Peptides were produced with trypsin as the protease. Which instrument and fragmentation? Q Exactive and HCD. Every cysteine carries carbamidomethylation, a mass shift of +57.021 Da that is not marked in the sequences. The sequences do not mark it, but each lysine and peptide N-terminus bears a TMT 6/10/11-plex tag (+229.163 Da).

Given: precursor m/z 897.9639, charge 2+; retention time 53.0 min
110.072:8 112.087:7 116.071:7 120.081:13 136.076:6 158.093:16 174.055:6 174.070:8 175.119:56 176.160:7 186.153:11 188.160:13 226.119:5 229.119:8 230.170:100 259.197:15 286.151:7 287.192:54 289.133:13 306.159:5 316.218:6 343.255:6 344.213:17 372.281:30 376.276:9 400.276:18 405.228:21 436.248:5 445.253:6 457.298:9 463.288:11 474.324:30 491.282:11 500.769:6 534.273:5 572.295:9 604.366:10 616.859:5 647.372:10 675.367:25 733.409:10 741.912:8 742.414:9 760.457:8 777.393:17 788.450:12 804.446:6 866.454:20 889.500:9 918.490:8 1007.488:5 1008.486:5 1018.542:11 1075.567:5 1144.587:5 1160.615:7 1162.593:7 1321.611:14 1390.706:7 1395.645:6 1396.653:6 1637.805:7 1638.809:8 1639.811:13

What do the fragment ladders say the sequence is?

In neutral form, the 2+ precursor at m/z 897.9639 has a mass of 1793.913 Da.

y series, C-terminal residue first, counted from water plus a proton (19.018):
y1 175.119: +156.101 = R
y2 306.159: +131.040 = M
y3 405.228: +99.069 = V
y4 534.273: +129.045 = E
y? 777.393: +243.120 = a gap, perhaps G + W, or R + S
y? 1007.488: +230.095 = a gap, perhaps E + T, or M + V
Last y ion to whole peptide (MH+): 787.43 = a gap, left open

Starting from a proton (1.007), the b series reads from the N-terminus:
b1 287.192: +286.185 = G with the terminal +229.16
b2 400.276: +113.084 = L/I
b3 457.298: +57.022 = G
b? 675.367: +218.069 = a gap, perhaps A + M(+15.99), or M + S
b? 788.450: +113.083 = L/I
b? 889.500: +101.050 = T
b? 1018.542: +129.042 = E
b? 1075.567: +57.025 = G
b? 1162.593: +87.026 = S
b? 1390.706: +228.113 = a gap, perhaps D + L/I, or E + V, or M + P
Remaining mass between the last b ion and MH+ - H2O: 386.20 = a gap, left open

b 1162.593 plus y 534.273 differs from the neutral mass plus two protons by 99.06 = V

Putting the steps together: GLG<gap 218.069>LTEGSVEVMR. This is not a full sequence. Each L may be isoleucine.

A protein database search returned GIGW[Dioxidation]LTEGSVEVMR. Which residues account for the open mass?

- W[Dioxidation]: calculated 218.069, observed 218.069
Total: 1793.918 Da calculated, 1793.913 Da from the precursor.

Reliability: 90%
Interpreted peaks: imm(R-NH3) = 112.087 | y1-NH3 = 158.093 | y1 = 175.119 | VE internal = 229.119 | whole tag = 230.170 | a1 = 259.197 | b1 = 287.192 | y2-NH3 = 289.133 | y2 = 306.159 | a2 = 372.281 | b2 = 400.276 | y3 = 405.228 | b3 = 457.298 | y4 = 534.273 | a4 = 647.372 | b4 = 675.367 | a5 = 760.457 | y7 = 777.393 | b5 = 788.450 | b6 = 889.500 | y9 = 1007.488 | y9 isotope = 1008.486 | b7 = 1018.542 | b8 = 1075.567 | b9-H2O = 1144.587 | b9 = 1162.593 | y11-NH3 = 1321.611 | b11 = 1390.706